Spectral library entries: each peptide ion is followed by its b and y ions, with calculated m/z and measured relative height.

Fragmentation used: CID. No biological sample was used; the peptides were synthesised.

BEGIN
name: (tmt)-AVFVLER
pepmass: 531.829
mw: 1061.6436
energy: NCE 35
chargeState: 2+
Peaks
175.119(42.0) "y1+"
301.207(25.0) "b1+"
304.162(4.0) "y2+"
381.729(6.0) "y6++"
400.276(39.0) "b2+"
417.246(5.0) "y3+"
516.314(7.0) "y4+"
547.344(42.0) "b3+"
646.413(100.0) "b4+"
663.382(29.0) "y5+"
759.497(74.0) "b5+"
762.451(32.0) "y6+"
888.539(88.0) "b6+"
END

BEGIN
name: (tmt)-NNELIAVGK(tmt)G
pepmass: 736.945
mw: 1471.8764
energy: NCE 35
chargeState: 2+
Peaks
344.213(20.0) "b1+"
387.258(3.6) "y6++"
433.297(9.1) "y2+"
458.256(20.0) "b2+"
490.319(92.7) "y3+"
587.299(72.7) "b3+"
589.387(49.1) "y4+"
660.424(96.4) "y5+"
699.429(100.0) "b9++"
700.383(87.3) "b4+"
773.508(49.1) "y6+"
813.467(74.6) "b5+"
884.504(58.2) "b6+"
886.592(49.1) "y7+"
983.572(56.3) "b7+"
1015.635(18.2) "y8+"
1040.594(10.9) "b8+"
1129.678(16.4) "y9+"
END

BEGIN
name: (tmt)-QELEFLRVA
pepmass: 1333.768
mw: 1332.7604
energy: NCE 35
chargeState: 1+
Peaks
458.309(2.0) "y4+"
487.271(19.0) "b2+"
600.355(19.0) "b3+"
605.377(35.0) "y5+"
729.398(53.0) "b4+"
734.420(3.0) "y6+"
847.504(61.0) "y7+"
876.466(58.0) "b5+"
976.546(8.0) "y8+"
989.551(51.0) "b6+"
1145.652(100.0) "b7+"
1244.720(61.0) "b8+"
END

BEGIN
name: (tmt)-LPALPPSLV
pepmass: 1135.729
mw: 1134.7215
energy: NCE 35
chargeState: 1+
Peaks
343.254(8.0) "b1+"
415.255(2.0) "y4+"
440.307(3.0) "b2+"
511.344(24.0) "b3+"
512.308(53.0) "y5+"
624.428(100.0) "b4+"
625.392(8.0) "y6+"
721.481(4.0) "b5+"
793.482(41.0) "y8+"
905.566(4.0) "b7+"
1018.650(17.0) "b8+"
END

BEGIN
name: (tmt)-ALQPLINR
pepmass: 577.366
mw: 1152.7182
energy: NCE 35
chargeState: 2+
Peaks
175.119(16.0) "y1+"
258.169(1.0) "y4++"
289.162(4.0) "y2+"
301.207(33.0) "b1+"
402.246(5.0) "y3+"
414.291(36.0) "b2+"
427.266(2.0) "y7++"
515.330(10.0) "y4+"
542.350(100.0) "b3+"
612.383(52.0) "y5+"
639.403(2.0) "b4+"
740.441(23.0) "y6+"
752.487(41.0) "b5+"
853.525(37.0) "y7+"
865.571(31.0) "b6+"
979.614(33.0) "b7+"
END

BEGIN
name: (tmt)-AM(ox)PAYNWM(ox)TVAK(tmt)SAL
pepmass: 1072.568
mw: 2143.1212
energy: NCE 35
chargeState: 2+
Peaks
448.243(40.0) "b2+"
647.429(40.0) "y4+"
718.466(60.0) "y5+"
779.396(20.0) "b5+"
817.534(20.0) "y6+"
893.439(20.0) "b6+"
918.582(40.0) "y7+"
927.986(80.0) "b12++"
971.502(60.0) "b13++"
1007.021(100.0) "b14++"
1251.697(20.0) "y9+"
1365.740(40.0) "y10+"
1696.893(60.0) "y13+"
END

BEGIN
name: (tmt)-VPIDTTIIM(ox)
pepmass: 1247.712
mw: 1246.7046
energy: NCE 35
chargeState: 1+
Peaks
539.375(4.0) "b3+"
654.402(40.0) "b4+"
755.450(10.0) "b5+"
856.498(25.0) "b6+"
919.480(21.0) "y8+"
969.582(70.0) "b7+"
1082.666(100.0) "b8+"
END

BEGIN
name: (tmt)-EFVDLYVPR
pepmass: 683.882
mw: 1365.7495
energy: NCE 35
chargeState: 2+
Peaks
272.172(3.0) "y2+"
359.213(7.0) "b1+"
371.240(2.0) "y3+"
506.281(7.0) "b2+"
534.303(3.0) "y4+"
605.350(6.0) "b3+"
647.388(100.0) "y5+"
720.377(93.0) "b4+"
762.414(6.0) "y6+"
833.461(10.0) "b5+"
861.483(5.0) "y7+"
996.524(16.0) "b6+"
1008.551(15.0) "y8+"
1095.592(18.0) "b7+"
1192.645(1.0) "b8+"
END

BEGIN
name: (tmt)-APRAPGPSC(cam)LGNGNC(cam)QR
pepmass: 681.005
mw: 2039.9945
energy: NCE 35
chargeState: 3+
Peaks
277.684(19.4) "b3++"
301.207(22.2) "b1+"
303.178(2.8) "y2+"
313.203(5.6) "b4++"
374.661(2.8) "y6++"
390.240(11.1) "b6++"
438.766(2.8) "b7++"
463.208(11.1) "y3+"
482.282(16.7) "b8++"
539.729(11.1) "y9++"
554.361(11.1) "b3+"
562.298(41.7) "b9++"
577.251(13.9) "y4+"
583.245(2.8) "y10++"
618.840(58.3) "b10++"
625.398(13.9) "b4+"
631.772(22.2) "y11++"
634.273(30.6) "y5+"
647.350(50.0) "b11++"
660.283(52.8) "y12++"
704.372(44.4) "b12++"
708.809(36.1) "y13++"
732.883(27.8) "b13++"
744.328(5.6) "y14++"
748.315(16.7) "y6+"
779.473(5.6) "b6+"
789.904(50.0) "b14++"
805.337(69.4) "y7+"
822.378(5.6) "y15++"
869.919(25.0) "b15++"
870.904(100.0) "y16++"
918.421(27.8) "y8+"
933.949(41.7) "b16++"
963.557(5.6) "b8+"
1078.452(11.1) "y9+"
1165.484(8.3) "y10+"
1262.536(8.3) "y11+"
1319.558(2.8) "y12+"
1416.611(8.3) "y13+"
1487.648(2.8) "y14+"
END

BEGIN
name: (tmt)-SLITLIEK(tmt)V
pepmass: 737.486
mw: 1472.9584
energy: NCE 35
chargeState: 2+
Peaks
317.202(20.0) "b1+"
430.286(43.0) "b2+"
475.344(41.0) "y2+"
543.370(52.0) "b3+"
604.387(42.0) "y3+"
644.418(34.0) "b4+"
678.947(100.0) "b8++"
717.471(41.0) "y4+"
757.502(34.0) "b5+"
830.555(27.0) "y5+"
870.586(34.0) "b6+"
931.603(78.0) "y6+"
999.629(31.0) "b7+"
1044.687(33.0) "y7+"
1157.771(15.0) "y8+"
END

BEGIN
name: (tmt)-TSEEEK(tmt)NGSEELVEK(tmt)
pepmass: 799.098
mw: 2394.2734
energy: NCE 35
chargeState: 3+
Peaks
331.218(1.0) "b1+"
376.276(19.0) "y1+"
488.282(2.0) "y6++"
505.318(41.0) "y2+"
581.821(10.0) "b6++"
604.387(41.0) "y3+"
617.330(1.0) "y9++"
638.843(22.0) "b7++"
667.354(20.0) "b8++"
676.335(1.0) "b4+"
710.870(23.0) "b9++"
717.471(26.0) "y4+"
775.391(38.0) "b10++"
839.912(100.0) "b11++"
846.513(13.0) "y5+"
896.454(72.0) "b12++"
945.988(32.0) "b13++"
975.556(9.0) "y6+"
1010.510(17.0) "b14++"
1062.588(5.0) "y7+"
1119.609(30.0) "y8+"
1162.636(4.0) "b6+"
1233.652(3.0) "y9+"
1276.678(2.0) "b7+"
END

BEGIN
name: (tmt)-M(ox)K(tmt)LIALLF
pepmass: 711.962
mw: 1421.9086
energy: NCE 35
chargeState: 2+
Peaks
279.170(1.0) "y2+"
392.254(4.0) "y3+"
480.819(14.0) "b4++"
516.338(38.0) "b5++"
572.880(94.0) "b6++"
576.376(1.0) "y5+"
629.422(100.0) "b7++"
689.460(3.0) "y6+"
847.548(1.0) "b3+"
960.632(2.0) "b4+"
1031.669(2.0) "b5+"
1046.718(2.0) "y7+"
1144.753(2.0) "b6+"
END